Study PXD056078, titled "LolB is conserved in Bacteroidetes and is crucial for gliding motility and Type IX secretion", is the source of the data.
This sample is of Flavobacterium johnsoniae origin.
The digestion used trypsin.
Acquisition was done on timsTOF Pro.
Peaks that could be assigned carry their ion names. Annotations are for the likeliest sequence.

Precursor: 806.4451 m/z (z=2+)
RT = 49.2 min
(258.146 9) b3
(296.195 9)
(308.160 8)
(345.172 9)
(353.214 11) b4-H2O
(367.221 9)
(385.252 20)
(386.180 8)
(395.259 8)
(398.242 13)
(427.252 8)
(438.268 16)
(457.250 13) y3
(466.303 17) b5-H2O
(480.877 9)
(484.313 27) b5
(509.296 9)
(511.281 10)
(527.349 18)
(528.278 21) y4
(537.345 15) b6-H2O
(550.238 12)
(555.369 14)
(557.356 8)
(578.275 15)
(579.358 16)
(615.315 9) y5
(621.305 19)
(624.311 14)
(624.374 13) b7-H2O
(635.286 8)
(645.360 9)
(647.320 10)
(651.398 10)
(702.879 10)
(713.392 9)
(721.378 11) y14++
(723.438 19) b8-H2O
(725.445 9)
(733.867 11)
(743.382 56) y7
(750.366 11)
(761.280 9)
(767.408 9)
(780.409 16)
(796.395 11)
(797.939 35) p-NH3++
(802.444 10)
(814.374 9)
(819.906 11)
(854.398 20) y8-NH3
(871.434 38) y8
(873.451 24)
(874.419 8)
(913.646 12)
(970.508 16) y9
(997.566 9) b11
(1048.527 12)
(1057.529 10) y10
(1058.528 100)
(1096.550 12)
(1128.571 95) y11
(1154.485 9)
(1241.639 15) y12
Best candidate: VASLLASVQGASAYFK (prob. 0.99)
Elemental formula: C74H118N18O22
Mass error: +5.5 ppm
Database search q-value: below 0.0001
From protein: CinA-like protein (Fjoh_4984, A5F9Y3)
Protein positions: 287-302
Measured neutral mass: 1610.876 Da
Residues the ladder does not order: V1-A2, G10-A11, Y14-K16